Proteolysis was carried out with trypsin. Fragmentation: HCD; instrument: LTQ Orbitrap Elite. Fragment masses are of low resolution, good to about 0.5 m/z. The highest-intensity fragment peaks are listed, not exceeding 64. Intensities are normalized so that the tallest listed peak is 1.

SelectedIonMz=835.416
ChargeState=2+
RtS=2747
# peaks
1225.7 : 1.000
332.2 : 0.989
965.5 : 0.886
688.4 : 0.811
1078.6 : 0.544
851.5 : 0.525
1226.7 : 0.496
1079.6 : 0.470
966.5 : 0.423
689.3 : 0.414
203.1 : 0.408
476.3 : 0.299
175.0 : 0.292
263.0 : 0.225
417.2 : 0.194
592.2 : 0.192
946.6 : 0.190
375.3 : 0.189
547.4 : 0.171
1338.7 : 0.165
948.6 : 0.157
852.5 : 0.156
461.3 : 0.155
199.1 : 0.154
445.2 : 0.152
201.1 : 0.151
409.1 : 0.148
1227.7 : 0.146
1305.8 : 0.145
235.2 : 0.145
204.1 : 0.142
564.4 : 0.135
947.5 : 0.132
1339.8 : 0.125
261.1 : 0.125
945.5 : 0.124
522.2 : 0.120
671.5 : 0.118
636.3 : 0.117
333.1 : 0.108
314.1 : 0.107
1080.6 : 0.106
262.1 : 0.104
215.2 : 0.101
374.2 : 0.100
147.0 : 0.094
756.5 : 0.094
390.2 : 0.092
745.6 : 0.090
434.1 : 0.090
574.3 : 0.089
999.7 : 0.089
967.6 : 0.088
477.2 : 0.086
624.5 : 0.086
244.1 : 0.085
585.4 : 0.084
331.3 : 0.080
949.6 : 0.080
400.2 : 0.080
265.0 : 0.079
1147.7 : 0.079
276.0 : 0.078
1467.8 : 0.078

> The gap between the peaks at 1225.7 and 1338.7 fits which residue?
The distance between the peaks is 113.0, which fits the residue mass of leucine or isoleucine (L/I), 113.1.

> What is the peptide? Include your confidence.
MAEIFLNYPDTVTR
Match probability: 99%

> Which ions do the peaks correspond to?
175.0 is y1 or a2, 203.1 is b2, 276.0 is y2, 314.1 is b3-H2O, 332.2 is b3, 375.3 is y3, 417.2 is a4, 445.2 is b4, 476.3 is y4, 477.2 is y4 13C, 564.4 is a5, 574.3 is b5-H2O or y5-NH3, 592.2 is b5, 688.4 is y6, 689.3 is y6 13C, 851.5 is y7, 852.5 is y7 13C, 965.5 is y8, 966.5 is y8 13C, 1078.6 is y9, 1225.7 is y10, 1226.7 is y10 13C, 1338.7 is y11, 1339.8 is y11 13C, 1467.8 is y12

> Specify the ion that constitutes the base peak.
m/z: 1225.7 | Ion: y10 | Description: the last 10 residues (FLNYPDTVTR), charge 1+

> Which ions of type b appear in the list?
b2, b3, b4 and b5.

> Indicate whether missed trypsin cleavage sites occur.
The peptide contains none.

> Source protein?
Tox-SHH domain-containing protein (Ccel_2400, B8I5J4, Ruminiclostridium cellulolyticum), residues 45 to 58.